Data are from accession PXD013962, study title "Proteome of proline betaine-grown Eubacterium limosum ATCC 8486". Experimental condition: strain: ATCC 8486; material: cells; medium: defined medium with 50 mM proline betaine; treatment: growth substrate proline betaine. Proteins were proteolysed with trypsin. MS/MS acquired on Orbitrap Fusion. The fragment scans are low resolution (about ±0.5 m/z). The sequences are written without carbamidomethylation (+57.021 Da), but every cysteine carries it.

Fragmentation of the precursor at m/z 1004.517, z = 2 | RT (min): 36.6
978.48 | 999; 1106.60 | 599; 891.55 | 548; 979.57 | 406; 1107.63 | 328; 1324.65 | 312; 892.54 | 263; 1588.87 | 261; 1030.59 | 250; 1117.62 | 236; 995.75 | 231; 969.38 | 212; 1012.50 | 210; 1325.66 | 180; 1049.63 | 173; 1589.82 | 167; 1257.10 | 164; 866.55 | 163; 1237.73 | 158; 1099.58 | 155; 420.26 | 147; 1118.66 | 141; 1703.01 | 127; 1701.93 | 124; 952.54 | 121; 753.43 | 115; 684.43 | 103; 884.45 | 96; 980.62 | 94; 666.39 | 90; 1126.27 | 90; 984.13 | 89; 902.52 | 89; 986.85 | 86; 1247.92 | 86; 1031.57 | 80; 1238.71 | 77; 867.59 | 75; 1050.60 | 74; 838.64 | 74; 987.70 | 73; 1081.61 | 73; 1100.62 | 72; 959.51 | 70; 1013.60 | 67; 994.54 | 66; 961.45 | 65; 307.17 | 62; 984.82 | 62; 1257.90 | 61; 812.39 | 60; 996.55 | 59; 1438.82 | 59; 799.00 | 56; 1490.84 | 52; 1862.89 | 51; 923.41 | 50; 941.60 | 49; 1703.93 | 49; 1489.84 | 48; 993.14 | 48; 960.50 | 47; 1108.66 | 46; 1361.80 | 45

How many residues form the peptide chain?
Its length is 19 residues.

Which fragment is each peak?
* 307.17 = y2
* 420.26 = y3
* 666.39 = b7-H2O
* 684.43 = b7
* 753.43 = b8-H2O
* 884.45 = b9-H2O
* 891.55 = y7
* 892.54 = y7 isotope
* 902.52 = b9
* 941.60 = b10-H2O
* 959.51 = b10
* 961.45 = y8-NH3
* 978.48 = y8
* 979.57 = y8 isotope
* 995.75 = precursor-H2O++
* 1012.50 = b11-H2O
* 1013.60 = b11-H2O isotope
* 1030.59 = b11
* 1049.63 = y9
* 1050.60 = y9 isotope
* 1099.58 = b12-H2O
* 1106.60 = y10
* 1107.63 = y10 isotope
* 1117.62 = b12
* 1118.66 = b12 isotope
* 1237.73 = y11
* 1238.71 = y11 isotope
* 1324.65 = y12
* 1325.66 = y12 isotope
* 1361.80 = b14
* 1489.84 = b15
* 1490.84 = b15 isotope
* 1588.87 = b16
* 1589.82 = b16 isotope
* 1701.93 = b17
* 1703.01 = b17 isotope

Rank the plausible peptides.
GLIEASLSMGASPFQVICK
Assignment confidence: 99%
Competing matches: none